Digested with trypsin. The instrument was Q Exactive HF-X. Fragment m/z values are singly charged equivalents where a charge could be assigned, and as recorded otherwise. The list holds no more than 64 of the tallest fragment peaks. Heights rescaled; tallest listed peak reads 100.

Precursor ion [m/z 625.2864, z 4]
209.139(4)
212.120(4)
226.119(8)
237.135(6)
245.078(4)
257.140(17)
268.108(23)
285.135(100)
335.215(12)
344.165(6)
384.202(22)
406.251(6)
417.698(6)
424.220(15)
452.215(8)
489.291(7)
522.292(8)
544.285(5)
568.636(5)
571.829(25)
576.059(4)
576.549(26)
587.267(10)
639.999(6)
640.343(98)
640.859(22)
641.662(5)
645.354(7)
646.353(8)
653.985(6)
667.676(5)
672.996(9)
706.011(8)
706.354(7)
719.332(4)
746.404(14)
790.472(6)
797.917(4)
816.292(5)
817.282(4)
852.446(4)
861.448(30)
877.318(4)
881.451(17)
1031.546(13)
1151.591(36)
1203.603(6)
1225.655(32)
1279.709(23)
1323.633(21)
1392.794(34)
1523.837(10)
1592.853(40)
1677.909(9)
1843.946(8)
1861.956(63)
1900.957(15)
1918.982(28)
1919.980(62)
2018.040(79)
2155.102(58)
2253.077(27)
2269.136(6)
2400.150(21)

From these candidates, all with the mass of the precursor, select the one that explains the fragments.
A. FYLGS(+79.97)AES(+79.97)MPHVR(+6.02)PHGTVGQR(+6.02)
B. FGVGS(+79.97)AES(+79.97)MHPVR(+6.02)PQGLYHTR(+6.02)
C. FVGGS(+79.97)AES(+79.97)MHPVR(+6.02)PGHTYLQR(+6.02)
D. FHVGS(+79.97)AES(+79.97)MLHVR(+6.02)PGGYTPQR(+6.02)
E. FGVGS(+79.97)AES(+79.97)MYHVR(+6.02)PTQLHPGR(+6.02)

(D)

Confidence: 99%
Fragment assignments: 257.14 a2, 285.14 b2, 384.20 b3, 406.25 y3, 489.29 y4-H2O, 522.29 y9 2+, 571.83 y10 2+, 861.45 y15-H3PO4 2+, 877.32 b8-H3PO4, 881.45 y8, 1279.71 y11, 1392.79 y12, 1523.84 y13, 1592.85 y14-H3PO4, 2253.08 y20-H3PO4